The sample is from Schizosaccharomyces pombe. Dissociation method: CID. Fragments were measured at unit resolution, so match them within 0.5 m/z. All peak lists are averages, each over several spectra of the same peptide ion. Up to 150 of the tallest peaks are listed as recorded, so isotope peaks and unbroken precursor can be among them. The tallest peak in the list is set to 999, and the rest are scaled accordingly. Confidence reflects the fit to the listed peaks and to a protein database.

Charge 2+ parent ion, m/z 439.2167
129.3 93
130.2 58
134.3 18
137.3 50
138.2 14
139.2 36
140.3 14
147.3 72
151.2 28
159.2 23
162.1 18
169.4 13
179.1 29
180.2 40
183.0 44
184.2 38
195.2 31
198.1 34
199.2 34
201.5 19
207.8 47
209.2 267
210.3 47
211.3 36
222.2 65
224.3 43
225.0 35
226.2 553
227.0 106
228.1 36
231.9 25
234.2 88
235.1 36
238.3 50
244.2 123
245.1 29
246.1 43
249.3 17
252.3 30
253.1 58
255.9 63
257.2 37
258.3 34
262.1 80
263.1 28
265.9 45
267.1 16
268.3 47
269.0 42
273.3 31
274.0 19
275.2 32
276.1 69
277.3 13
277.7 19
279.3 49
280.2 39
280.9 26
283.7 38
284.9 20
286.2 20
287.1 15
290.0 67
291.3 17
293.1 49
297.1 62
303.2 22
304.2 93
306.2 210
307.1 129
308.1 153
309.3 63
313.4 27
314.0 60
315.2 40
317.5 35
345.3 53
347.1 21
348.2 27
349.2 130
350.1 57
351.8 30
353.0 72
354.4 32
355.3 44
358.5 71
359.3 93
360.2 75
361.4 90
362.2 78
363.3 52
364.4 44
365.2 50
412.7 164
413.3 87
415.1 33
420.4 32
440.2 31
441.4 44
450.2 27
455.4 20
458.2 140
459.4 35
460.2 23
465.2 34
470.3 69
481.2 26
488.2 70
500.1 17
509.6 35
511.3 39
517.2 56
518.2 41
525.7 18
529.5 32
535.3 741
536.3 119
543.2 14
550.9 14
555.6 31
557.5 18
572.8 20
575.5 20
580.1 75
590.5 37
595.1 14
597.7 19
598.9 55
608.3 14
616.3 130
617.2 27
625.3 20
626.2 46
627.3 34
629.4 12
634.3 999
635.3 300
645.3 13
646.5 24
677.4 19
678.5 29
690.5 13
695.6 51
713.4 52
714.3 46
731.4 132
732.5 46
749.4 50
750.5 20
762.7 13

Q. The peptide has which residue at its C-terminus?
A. Lysine, K.

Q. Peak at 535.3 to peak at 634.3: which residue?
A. It works out to 99.0, which fits valine (V) (residue mass 99.1).

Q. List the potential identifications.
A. DKVDASDK (confident, 99%)

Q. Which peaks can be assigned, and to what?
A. 262.1: y2, 349.2: y3, 535.3: y5, 634.3: y6, 244.2: b2, 458.2: b4, 616.3: b6, 731.4: b7, 517.2: y5-H2O, 226.2: b2-H2O, 511.3: b5-H2O, 459.4: b4 13C, 536.3: y5 13C, 635.3: y6 13C, 732.5: b7 13C

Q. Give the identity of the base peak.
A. At m/z 634.3: y6, corresponding to the last 6 residues (VDASDK), charge 1+.

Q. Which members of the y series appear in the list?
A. y2, y3, y5 and y6.

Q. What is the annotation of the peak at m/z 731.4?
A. The peak at m/z 731.4 is b7: the first 7 residues (DKVDASD), charge 1+.

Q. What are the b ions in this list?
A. b2, b4, b6 and b7.